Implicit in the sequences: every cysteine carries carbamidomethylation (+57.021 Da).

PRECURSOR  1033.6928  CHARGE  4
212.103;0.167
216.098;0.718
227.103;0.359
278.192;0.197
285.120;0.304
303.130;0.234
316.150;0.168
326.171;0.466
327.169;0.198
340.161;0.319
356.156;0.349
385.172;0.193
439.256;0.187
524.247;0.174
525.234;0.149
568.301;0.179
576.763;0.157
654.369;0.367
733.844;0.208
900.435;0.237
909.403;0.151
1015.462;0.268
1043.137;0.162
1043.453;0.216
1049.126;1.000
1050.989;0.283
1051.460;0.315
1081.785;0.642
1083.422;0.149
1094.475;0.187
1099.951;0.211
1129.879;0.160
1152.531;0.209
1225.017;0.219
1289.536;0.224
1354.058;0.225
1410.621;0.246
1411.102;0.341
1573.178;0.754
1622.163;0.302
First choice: SQSASVESIPEVLEECTSPADHS(ph)DSASVHDMDYVNPR(+6), 35%; or SQSASVESIPEVLEECTSPADHSDS(ph)ASVHDMDYVNPR(+6), 35%; or SQSASVESIPEVLEECTSPADHSDSAS(ph)VHDMDYVNPR(+6), 20%
Observed mass: 4130.742 Da
Labelled peaks (best match):
212.103;0.167 <int(NP)>
216.098;0.718 <b2>
227.103;0.359 <int(PE)>
278.192;0.197 <y2>
285.120;0.304 <b3-H2O>
303.130;0.234 <b3>
316.150;0.168 <int(SVE)>
326.171;0.466 <int(PEV)>
327.169;0.198 <?>
340.161;0.319 <?>
356.156;0.349 <b4-H2O>
385.172;0.193 <?>
439.256;0.187 <int(IPEV)>
524.247;0.174 <?>
525.234;0.149 <?>
568.301;0.179 <int(PEVLE)>
576.763;0.157 <y9++>
654.369;0.367 <y5>
733.844;0.208 <?>
900.435;0.237 <y7>
909.403;0.151 <y16-H3PO4++>
1015.462;0.268 <y8>
1043.137;0.162 <?>
1043.453;0.216 <?>
1049.126;1.000 <?>
1050.989;0.283 <?>
1051.460;0.315 <?>
1081.785;0.642 <y28+++>
1083.422;0.149 <?>
1094.475;0.187 <y20-H3PO4++>
1099.951;0.211 <y19++>
1129.879;0.160 <?>
1152.531;0.209 <y9>
1225.017;0.219 <y22-H3PO4++>
1289.536;0.224 <y23-H3PO4++>
1354.058;0.225 <y24-H3PO4++>
1410.621;0.246 <?>
1411.102;0.341 <?>
1573.178;0.754 <y28-H3PO4++>
1622.163;0.302 <y28++>

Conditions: This sample is of Homo sapiens origin. Sample details: strain: Jurkat (CD22BBz CAR clone) co-incubated with NALM6; material: cells; time: 15 min co-incubation; extract: phosphopeptides (TiO2 and Fe-NTA enrichment); fraction: high pH fraction 5. Digestion enzyme: trypsin. Instrument: Q Exactive HF-X; fragmentation: HCD.